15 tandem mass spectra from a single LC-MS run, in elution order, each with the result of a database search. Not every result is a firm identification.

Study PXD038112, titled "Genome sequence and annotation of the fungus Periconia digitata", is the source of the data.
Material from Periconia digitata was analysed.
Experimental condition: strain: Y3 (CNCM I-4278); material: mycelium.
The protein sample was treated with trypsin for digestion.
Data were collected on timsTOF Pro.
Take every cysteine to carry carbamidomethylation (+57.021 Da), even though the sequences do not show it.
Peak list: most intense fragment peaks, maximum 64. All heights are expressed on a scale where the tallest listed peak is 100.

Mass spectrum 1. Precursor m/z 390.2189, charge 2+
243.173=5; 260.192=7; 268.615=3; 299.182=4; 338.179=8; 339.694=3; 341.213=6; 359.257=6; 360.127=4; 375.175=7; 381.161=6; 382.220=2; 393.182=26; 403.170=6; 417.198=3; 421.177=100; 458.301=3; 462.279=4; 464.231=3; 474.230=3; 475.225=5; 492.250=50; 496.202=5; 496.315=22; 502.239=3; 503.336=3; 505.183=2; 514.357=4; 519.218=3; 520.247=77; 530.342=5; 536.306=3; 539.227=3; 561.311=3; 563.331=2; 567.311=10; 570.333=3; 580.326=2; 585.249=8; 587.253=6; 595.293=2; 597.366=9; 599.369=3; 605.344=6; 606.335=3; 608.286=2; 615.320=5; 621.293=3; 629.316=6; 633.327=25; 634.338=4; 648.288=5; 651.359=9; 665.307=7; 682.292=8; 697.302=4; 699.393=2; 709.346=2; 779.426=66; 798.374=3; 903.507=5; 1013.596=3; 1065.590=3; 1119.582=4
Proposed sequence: (pyro)-QATHVLK
P(correct): 0.75
Assigned peaks: y2 +LK 260.192; y3 +V 359.257; y4 +H 496.315; y5 +T 597.366; y5++ 299.182; b4 421.177; b5 +V 520.247; b6 +L 633.327; y2-NH3 243.173; y5-NH3 580.326; b4-H2O 403.170; b5-H2O 502.239; b6-H2O 615.320; a4 393.182; a5 492.250; prec 779.426; int. THV 338.179

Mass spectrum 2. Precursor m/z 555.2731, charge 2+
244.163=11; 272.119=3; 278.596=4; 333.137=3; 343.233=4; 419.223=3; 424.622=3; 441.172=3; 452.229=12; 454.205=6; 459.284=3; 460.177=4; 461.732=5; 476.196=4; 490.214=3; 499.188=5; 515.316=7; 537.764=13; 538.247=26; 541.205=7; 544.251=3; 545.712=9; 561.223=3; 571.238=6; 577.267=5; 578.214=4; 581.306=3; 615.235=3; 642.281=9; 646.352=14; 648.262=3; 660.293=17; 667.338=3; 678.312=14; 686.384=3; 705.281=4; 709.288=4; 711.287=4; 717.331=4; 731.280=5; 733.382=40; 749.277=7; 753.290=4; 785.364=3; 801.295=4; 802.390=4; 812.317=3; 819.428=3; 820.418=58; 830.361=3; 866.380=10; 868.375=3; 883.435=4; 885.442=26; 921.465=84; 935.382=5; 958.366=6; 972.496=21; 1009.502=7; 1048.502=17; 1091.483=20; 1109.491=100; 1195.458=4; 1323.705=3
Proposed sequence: unassigned

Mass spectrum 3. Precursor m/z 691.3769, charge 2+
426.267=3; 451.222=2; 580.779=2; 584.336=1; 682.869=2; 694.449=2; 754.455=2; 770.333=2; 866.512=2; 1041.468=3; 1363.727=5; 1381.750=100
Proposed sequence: KPSISAVASAPEPK
P(correct): 0.45
Assigned peaks: b4 426.267; b6 +SA 584.336; b8 +VA 754.455; prec-NH3++ 682.869

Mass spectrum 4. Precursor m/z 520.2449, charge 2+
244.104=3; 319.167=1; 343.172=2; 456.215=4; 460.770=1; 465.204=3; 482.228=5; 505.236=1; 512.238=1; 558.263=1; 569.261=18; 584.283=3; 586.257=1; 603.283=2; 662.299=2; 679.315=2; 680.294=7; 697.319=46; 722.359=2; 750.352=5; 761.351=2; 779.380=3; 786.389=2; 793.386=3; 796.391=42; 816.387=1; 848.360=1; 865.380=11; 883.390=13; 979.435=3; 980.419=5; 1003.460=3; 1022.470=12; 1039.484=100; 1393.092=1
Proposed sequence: unidentified

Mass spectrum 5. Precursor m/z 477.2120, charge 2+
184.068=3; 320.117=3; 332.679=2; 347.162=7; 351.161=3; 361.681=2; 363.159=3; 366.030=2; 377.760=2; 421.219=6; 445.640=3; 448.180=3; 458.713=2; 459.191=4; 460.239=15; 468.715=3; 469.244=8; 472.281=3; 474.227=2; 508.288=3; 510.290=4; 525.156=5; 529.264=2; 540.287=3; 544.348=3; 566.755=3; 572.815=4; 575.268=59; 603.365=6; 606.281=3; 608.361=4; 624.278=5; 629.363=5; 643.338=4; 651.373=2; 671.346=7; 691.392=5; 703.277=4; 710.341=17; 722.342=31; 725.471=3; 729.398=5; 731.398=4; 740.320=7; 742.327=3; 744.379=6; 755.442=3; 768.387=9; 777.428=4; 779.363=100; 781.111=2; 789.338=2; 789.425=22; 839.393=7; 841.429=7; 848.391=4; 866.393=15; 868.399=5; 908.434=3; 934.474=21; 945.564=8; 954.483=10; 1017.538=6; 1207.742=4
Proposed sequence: SSGFDLGDR
P(correct): 0.80
Assigned peaks: y3 +GDR 347.162; y4 +L 460.239; y5 +D 575.268; y6 +F 722.342; y6++ 361.681; y7 +G 779.363; y8 +S 866.393; y8-H2O 848.391; prec-NH3++ 468.715

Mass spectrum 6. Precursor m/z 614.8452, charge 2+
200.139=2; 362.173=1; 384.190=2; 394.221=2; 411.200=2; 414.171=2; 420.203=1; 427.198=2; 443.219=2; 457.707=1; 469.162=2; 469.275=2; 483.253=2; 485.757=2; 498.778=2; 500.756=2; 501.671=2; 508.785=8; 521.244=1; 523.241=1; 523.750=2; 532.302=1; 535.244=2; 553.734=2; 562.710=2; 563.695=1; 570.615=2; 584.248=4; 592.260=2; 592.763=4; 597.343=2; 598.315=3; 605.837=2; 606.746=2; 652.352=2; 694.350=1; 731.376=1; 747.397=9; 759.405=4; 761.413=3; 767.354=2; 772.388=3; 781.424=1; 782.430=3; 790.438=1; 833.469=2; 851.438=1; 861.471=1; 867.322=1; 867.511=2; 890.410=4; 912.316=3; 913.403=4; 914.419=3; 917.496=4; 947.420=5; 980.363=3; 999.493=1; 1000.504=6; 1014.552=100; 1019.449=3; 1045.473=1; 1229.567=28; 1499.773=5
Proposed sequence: no confident match

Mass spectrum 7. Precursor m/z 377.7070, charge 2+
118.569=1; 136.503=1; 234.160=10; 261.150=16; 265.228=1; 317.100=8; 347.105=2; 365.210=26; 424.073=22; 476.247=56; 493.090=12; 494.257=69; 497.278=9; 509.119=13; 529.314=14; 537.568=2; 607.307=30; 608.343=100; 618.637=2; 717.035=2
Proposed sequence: no confident match

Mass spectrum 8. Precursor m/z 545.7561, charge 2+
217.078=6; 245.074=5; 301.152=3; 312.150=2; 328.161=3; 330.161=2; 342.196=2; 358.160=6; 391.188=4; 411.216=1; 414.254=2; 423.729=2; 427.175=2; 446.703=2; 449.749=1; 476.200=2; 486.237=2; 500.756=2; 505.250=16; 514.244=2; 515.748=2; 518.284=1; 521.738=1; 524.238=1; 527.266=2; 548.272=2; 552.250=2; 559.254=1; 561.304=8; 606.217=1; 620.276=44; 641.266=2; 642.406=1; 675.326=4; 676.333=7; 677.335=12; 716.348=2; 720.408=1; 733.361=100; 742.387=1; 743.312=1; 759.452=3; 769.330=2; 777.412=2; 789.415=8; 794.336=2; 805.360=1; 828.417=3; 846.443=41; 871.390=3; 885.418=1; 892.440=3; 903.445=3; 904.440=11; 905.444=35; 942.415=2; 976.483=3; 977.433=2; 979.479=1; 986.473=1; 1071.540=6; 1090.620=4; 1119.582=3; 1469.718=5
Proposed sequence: DEILDCAVR
P(correct): 0.70
Assigned peaks: y4 505.250; y5 +D 620.276; y6 +L 733.361; y7 +I 846.443; y7++ 423.729; b2 +DE 245.074; b3 +I 358.160; a2 217.078; a3 330.161

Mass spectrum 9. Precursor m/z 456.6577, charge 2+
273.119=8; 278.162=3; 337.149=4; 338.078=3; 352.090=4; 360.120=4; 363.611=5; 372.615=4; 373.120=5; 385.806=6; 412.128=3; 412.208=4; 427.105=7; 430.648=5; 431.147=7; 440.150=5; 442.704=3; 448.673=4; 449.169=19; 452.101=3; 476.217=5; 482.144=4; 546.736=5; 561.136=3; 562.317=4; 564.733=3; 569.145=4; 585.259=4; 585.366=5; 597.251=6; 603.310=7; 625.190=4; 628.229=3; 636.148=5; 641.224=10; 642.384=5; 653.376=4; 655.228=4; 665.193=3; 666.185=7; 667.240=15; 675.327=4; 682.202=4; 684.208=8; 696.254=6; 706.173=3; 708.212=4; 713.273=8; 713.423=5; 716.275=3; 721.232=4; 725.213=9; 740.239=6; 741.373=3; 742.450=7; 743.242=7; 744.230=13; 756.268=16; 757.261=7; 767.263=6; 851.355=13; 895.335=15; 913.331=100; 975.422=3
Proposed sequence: unassigned

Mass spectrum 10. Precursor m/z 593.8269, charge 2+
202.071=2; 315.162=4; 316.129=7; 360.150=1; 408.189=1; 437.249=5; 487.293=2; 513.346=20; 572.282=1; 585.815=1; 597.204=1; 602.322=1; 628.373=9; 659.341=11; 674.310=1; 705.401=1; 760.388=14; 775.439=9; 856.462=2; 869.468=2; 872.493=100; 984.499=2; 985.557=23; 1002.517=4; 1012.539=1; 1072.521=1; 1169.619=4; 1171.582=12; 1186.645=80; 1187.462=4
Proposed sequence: SNLPFDPLKR
P(correct): 0.90
Modifications: none
Explained intensity: 69%
Cleavages seen: 5 of 9
Taxon: Periconia digitata
Order taken from the database: S1-L3, P7-K9
Assigned peaks: y4 513.346; y5 +D 628.373; y6 +F 775.439; y7 +P 872.493; b3 +SNL 315.162; b6 +PFD 674.310; b9 +PLK 1012.539; prec 1186.645; int. PFD 360.150

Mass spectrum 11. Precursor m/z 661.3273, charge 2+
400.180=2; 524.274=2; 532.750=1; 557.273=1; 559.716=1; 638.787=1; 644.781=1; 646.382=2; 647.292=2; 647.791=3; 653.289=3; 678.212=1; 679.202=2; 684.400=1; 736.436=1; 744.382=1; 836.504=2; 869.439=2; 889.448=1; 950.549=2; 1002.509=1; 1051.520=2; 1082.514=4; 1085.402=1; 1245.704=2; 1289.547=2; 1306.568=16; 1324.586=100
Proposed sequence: DEQNVLVVSYR
P(correct): 0.50
Assigned peaks: y4 524.274; y6 +LV 736.436

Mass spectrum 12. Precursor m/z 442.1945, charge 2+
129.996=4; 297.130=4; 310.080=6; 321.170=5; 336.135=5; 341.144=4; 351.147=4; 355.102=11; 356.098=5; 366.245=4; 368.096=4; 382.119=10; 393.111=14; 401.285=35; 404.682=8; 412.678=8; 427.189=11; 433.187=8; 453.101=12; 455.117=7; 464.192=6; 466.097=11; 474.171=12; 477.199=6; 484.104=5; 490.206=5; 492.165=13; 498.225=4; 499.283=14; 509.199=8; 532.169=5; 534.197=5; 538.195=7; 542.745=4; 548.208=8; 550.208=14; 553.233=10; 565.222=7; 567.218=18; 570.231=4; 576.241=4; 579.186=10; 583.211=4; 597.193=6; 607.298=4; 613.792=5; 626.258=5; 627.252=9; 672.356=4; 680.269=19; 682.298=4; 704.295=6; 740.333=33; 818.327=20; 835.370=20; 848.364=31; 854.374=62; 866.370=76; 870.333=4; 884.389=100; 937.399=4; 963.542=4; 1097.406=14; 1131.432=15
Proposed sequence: unknown

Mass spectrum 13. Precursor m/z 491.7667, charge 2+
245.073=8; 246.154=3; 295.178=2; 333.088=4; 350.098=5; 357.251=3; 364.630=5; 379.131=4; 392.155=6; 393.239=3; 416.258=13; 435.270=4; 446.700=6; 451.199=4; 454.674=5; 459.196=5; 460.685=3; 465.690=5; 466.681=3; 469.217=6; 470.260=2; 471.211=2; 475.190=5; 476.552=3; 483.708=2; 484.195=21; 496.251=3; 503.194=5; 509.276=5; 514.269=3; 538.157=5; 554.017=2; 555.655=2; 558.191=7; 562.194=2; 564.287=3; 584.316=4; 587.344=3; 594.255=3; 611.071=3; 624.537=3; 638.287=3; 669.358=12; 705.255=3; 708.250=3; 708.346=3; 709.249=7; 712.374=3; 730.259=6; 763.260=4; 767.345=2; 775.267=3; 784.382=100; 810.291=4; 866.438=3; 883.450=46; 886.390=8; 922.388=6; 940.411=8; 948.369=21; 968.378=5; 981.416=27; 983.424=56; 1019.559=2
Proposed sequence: VVDEFVFK
P(correct): 0.25
Assigned peaks: y5 669.358; y6 +D 784.382; y7 +V 883.450; y7-NH3 866.438

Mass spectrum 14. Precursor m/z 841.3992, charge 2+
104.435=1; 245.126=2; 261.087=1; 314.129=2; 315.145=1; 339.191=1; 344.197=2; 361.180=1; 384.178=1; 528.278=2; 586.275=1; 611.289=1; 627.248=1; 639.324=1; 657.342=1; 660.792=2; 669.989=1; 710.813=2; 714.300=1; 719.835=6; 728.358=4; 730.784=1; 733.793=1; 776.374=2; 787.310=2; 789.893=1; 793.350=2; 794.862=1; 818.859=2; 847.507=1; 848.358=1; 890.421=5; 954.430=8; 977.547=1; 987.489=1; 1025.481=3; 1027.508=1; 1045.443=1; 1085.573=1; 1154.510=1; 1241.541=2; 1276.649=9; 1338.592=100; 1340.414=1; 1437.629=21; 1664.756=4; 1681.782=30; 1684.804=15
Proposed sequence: not identified

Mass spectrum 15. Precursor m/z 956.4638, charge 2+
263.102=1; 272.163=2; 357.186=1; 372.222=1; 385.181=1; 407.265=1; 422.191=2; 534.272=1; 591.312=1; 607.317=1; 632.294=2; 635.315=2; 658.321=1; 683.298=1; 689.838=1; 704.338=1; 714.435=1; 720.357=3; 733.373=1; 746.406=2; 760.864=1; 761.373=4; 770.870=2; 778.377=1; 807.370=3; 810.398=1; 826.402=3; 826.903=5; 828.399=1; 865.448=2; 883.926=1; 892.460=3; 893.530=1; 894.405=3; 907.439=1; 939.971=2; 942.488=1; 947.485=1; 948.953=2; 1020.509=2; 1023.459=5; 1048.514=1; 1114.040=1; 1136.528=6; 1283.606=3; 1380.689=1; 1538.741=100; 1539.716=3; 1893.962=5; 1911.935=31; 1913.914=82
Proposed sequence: FCLLTTQTADSDLLASR
P(correct): 0.60
Assigned peaks: y9 947.485; y10 +T 1048.514; y13++ +TTQ 689.838; b4 534.272; b5 +T 635.315; prec 1911.935